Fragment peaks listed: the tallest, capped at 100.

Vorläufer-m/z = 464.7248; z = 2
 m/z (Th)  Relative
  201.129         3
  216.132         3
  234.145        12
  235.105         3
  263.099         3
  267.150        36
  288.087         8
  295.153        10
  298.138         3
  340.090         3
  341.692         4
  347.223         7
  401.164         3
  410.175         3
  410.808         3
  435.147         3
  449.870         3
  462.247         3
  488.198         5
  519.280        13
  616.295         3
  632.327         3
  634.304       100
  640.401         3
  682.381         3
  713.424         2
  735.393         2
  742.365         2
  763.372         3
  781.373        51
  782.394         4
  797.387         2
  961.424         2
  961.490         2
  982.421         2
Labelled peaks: 234.145 y(2) | 347.223 y(3) | 462.247 y(4) | 519.280 y(5) | 634.304 y(6) | 781.373 y(7) | 410.175 b(3) | 216.132 y(2)-H2O | 616.295 y(6)-H2O | 763.372 y(7)-H2O | 267.150 a(2) | 401.164 int DGDL | 435.147 int FDGD
Interpretation: FFDGDLSK
Match confidence: very high, 99%
Molecular formula: C43H61N9O14
Calculated monoisotopic mass: 927.4338 Da
Cleavages seen: 6 of 7
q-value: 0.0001

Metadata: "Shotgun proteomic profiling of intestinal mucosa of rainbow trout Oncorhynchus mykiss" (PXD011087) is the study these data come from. The sample derives from Oncorhynchus mykiss. Sample conditions: material: posterior intestinal mucosa; treatment: Yersinia ruckeri biotype 1 (CSF007-82) bath exposure; time: 3 days post exposure; extract: FASP tryptic digest. Protein digestion was performed with trypsin. Instrument = TripleTOF 5600.